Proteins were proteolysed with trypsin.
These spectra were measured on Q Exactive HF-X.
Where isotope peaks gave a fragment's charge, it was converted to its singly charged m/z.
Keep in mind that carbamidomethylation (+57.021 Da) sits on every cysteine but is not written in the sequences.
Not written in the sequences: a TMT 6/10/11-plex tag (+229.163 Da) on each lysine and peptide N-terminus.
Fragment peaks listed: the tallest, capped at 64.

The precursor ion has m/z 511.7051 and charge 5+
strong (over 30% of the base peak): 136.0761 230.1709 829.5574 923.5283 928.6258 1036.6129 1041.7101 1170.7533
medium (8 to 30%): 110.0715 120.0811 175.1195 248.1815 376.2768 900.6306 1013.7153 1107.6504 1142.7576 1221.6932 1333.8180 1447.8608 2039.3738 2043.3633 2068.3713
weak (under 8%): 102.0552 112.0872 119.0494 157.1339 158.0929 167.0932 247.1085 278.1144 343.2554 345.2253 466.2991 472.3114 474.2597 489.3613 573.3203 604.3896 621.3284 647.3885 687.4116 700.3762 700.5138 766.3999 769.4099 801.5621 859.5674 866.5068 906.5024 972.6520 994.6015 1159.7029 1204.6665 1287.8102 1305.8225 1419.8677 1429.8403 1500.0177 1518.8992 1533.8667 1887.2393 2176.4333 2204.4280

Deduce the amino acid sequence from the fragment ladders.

The precursor has m/z 511.7051 and charge 5+, which gives a neutral mass of 2553.489 Da.

Here is the y series, read from the C-terminus and starting from water plus a proton (19.018):
y1 175.1195: +156.1017 = R
y? 866.5068: +691.3873 = unidentified residues
y? 923.5283: +57.0215 = G
y? 1036.6129: +113.0846 = L/I
y? 1107.6504: +71.0375 = A
y? 1221.6932: +114.0428 = N
Remaining mass between the last y ion and MH+: 1332.80 = unidentified residues

b ladder from the N-terminus, baseline proton = 1.007:
b1 343.2554: +342.2481 = L/I with the terminal +229.16
b2 700.5138: +357.2584 = K(+229.16)
b3 829.5574: +129.0436 = E
b4 928.6258: +99.0684 = V
b5 1041.7101: +113.0843 = L/I
b6 1170.7533: +129.0432 = E
b7 1333.8180: +163.0647 = Y
b8 1447.8608: +114.0428 = N
b9 1518.8992: +71.0384 = A

Result: LKEVLEYNALG<gap 691.3873>R, incomplete where a mass is shown. L is written for L/I.

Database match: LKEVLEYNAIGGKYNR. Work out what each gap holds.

691.3873 = GK[+229.1629]YN (calculated 691.386)
Its calculated mass is 2553.489 Da, and the precursor gives 2553.489.

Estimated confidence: 0.99
Peak labels: 923.5283 y6 | 1170.7533 b6 | 928.6258 b4 | 136.0761 immonium Y | 1041.7101 b5 | 829.5574 b3 | 230.1709 tag ion | 1036.6129 y7 | 1107.6504 y8 | 1447.8608 b8 | 1333.8180 b7 | 1142.7576 a6 | 175.1195 y1 | 900.6306 a4 | 1221.6932 y9 | 1013.7153 a5 | 801.5621 a3 | 906.5024 y6-NH3 | 1305.8225 a7 | 1518.8992 b9 | 158.0929 y1-NH3 | 102.0552 immonium E | 278.1144 int(YN) | 866.5068 y5 | 1429.8403 b8-H2O | 700.5138 b2 | 1204.6665 y9-NH3 | 343.2554 b1 | 472.3114 int(GGK) | 1419.8677 a8 | 112.0872 immonium R-NH3